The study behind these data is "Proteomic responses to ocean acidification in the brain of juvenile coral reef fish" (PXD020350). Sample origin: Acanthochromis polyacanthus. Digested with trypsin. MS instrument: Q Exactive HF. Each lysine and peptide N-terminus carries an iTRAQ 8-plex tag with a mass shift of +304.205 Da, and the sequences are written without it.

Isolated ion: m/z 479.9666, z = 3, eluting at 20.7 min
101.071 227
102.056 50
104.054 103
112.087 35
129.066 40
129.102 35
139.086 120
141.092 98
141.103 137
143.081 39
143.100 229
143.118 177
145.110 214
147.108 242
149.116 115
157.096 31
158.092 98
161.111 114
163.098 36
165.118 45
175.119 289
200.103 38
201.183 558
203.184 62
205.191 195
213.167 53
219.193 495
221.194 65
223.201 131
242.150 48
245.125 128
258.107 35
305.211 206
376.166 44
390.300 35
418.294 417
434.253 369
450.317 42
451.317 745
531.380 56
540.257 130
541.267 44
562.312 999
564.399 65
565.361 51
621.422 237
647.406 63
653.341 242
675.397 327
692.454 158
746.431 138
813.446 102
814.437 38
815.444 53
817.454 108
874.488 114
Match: EQLAAGLK (99%)
PTMs: only the fixed ones; Molecular formula: C50[13C]14H112N16[15N]2O18; Monoisotopic mass: 1436.8812 Da; Cleavages seen: 7 of 7; From protein: Aspartate aminotransferase (A0A3Q1GDW7); Residues: 354-361; Protein's organism: Acanthochromis polyacanthus; Observed mass: 1436.878 Da; Stretches of unproven order: none
Fragment annotation: immonium Q = 101.07, immonium E = 102.06, internal AAG = 200.10, internal AGL = 242.15, tag ion = 305.21, b1 = 434.25, y1 = 451.32, b2 = 562.31, y2 = 564.40, y3 = 621.42, a3 = 647.41, b3 = 675.40, y4 = 692.45, b4 = 746.43, b6 = 874.49